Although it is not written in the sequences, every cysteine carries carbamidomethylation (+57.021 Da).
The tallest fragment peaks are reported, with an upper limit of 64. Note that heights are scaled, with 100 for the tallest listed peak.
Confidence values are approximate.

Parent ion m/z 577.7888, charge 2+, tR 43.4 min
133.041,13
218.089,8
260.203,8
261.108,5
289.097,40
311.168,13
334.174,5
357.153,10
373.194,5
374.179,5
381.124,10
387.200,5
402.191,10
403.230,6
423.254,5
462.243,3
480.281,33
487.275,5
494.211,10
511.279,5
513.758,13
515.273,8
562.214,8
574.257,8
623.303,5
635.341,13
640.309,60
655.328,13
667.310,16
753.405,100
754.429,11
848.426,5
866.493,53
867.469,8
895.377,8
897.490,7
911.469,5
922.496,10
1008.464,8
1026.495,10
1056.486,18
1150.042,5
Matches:
  AGCILCGYLK | 0.99
PTMs: only the fixed ones
Molecular formula: C50H83N13O14S2
Calculated monoisotopic mass: 1153.5624 Da
Mass error: +0.6 ppm
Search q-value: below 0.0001
Protein's organism: Mus musculus
Observed mass: 1153.563 Da
Order not shown by the fragments: A1-G2
Ion assignments:
  289.097 b3
  334.174 int. GYL
  381.124 int. CGY
  423.254 y3
  480.281 y4
  494.211 int. LCGY
  513.758 y8^2
  515.273 b5
  640.309 y5
  753.405 y6
  866.493 y7
  895.377 b8
  1008.464 b9
  1026.495 y8

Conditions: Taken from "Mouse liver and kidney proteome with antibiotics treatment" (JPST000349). Derived from Mus musculus. Experimental condition: material: kidney. Peptides were generated by digestion with trypsin. Instrument | TripleTOF 5600.